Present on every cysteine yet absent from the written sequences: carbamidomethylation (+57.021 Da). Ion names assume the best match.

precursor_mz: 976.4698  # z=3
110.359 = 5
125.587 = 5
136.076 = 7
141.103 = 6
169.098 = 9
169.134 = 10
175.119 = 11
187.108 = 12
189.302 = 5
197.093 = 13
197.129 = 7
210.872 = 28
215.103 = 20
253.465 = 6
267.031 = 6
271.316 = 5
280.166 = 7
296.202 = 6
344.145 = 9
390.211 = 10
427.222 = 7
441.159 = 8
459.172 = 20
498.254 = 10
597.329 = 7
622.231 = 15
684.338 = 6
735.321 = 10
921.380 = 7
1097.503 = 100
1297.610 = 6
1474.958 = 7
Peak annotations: 136.076 = imm Y, 141.103 = PA-CO internal, 169.098 = PA internal, 169.134 = PV-CO internal, 175.119 = y1, 187.108 = a2, 197.093 = b2-H2O, 197.129 = PV internal, 215.103 = b2, 344.145 = b3, 390.211 = y3, 441.159 = b4-H2O, 459.172 = b4, 498.254 = PVTEA internal, 622.231 = b5, 735.321 = b6, 921.380 = b8, 1097.503 = y9, 1297.610 = y11
Rank 1: [+42.0106]-TAEDYLGEPVTEAVITVPAYFNDSQR (0.40); else another sequence or form (0.60)
Observed mass: 2926.388 Da

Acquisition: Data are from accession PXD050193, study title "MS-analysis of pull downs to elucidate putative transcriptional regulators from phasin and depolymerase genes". The analysed material came from Cupriavidus necator H16. Promoter pull-down assays with crude protein extracts of a Ralstonia eutropha (Cupriavidus necator) H16-derived PHA copolymer-producing strain were used to find putative transcriptional regulators of the phasin gene phaP1 and the depolymerase genes phaZ3 and phaZ5. Extracts came from the growth phase (24 h, basal PHA) and the PHA-accumulation phase (72 h) on canola oil. Conditions of this sample: strain: Re2058/pCB113 (derived from H16); material: promoter pull-down eluate from crude protein extract; medium: mineral salts medium with canola oil and urea; treatment: promoter DNA pull-down. The peptides come from proteins digested with trypsin. Recorded on Q Exactive HF. Processing: isotope clusters collapsed and converted to charge 1; other peaks left as measured.